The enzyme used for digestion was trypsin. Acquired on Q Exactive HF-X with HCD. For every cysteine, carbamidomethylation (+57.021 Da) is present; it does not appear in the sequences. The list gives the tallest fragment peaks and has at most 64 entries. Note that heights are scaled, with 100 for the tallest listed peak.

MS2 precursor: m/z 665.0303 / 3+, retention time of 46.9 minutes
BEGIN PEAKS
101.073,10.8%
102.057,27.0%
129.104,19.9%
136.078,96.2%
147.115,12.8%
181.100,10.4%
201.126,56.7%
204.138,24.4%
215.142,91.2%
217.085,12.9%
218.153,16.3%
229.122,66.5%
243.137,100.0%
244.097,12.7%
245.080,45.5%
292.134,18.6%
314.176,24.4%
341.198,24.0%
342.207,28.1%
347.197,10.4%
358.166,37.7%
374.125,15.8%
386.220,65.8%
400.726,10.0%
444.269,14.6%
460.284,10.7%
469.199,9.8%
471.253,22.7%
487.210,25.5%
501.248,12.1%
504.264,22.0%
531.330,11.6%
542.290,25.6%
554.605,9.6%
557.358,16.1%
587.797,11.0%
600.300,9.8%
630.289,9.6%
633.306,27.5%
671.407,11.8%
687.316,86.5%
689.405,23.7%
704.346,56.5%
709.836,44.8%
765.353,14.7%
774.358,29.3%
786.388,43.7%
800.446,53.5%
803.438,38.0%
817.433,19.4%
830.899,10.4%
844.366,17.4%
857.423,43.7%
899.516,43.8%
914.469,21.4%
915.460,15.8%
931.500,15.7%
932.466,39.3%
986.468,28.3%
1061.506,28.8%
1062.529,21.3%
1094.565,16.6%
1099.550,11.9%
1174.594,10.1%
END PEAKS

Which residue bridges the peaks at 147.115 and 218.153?
Delta = 71.038; match: alanine (A) (residue mass 71.037).

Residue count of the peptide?
Residues: 18.

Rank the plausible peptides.
KALMINEVYQNGTALEAK
Probability correct: 99%

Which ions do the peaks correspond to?
101.073,immonium Q
102.057,immonium E
129.104,y1-H2O
136.078,immonium Y
147.115,y1
201.126,y2-NH3
218.153,y2
314.176,internal ALE
347.197,y3
400.726,b7++
444.269,b4
460.284,y4
557.358,b5
671.407,b6
800.446,b7
803.438,y8
899.516,b8
914.469,y9-NH3
931.500,y9
1094.565,y10
Further peaks fit a co-eluting peptide: DILEAVGEDPNR (2+, m/z 664.33): b2 229.122, b3 342.207, y3 386.220, b4 471.253, y4 501.248, b5 542.290, y5 630.289, y6 687.316, y7 786.388, y8 857.423, y9 986.468, y10 1099.550